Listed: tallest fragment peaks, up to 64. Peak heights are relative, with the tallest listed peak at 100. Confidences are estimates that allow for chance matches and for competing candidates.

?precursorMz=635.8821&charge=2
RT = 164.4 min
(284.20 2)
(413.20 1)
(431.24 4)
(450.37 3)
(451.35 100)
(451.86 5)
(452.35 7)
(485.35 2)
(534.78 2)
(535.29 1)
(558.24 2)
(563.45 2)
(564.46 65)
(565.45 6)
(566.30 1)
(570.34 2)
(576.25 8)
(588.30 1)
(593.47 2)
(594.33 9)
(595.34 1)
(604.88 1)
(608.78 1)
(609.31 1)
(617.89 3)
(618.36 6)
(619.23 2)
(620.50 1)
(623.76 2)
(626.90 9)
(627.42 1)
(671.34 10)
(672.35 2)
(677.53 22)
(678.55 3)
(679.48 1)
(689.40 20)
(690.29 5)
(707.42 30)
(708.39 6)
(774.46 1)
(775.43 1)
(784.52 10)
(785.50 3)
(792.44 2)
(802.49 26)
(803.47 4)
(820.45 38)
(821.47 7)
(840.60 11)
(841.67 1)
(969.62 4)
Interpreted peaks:
- 451.35: y1
- 564.46: y2
- 677.53: y3
- 840.60: y4
- 969.62: y5
- 534.78: y6 2+
- 431.24: b4
- 594.33: b5
- 707.42: b6
- 820.45: b7
- 576.25: b5-H2O
- 689.40: b6-H2O
- 802.49: b7-H2O
- 792.44: a7
- 626.90: parent-H2O 2+
- 565.45: y2 isotope
- 595.34: b5 isotope
- 678.55: y3 isotope
- 690.29: b6-H2O isotope
- 708.39: b6 isotope
- 821.47: b7 isotope
- 841.67: y4 isotope
Best hit: TTVEYLIK[+304.2071]
Match probability: 0.99
Modifications: a TMTpro tag on K8; Molecular formula: C53[13C]7H100N10[15N]2O17; Theoretical neutral mass: 1269.7505 Da; Precursor mass error: -0.7 ppm; Share of listed intensity explained: 82%; Cleavages seen: 6 of 7; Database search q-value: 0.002; Source protein: Acetyl-CoA carboxylase 1 (ACACA, Q13085); Protein's organism: Homo sapiens

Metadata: The specimen is from Homo sapiens. Conditions of this sample: strain: Ramos; material: cells; extract: streptavidin enrichment of probe-labelled proteins (protein-directed ABPP); method: TMT multiplex, MS3, Orbitrap; multiplexed conditions: DMSO or competitors FWG-1A, FWG-1B, FWG-2A, FWG-2B (50 µM, 3 h) followed by alkyne probes FWG-3A, FWG-3B, FWG-4A, FWG-4B (10 µM, 1 h); fraction: 02. The peptides result from digestion with trypsin. Tandem mass spectra were obtained by CID. Fragment masses are of low resolution, good to about 0.5 m/z.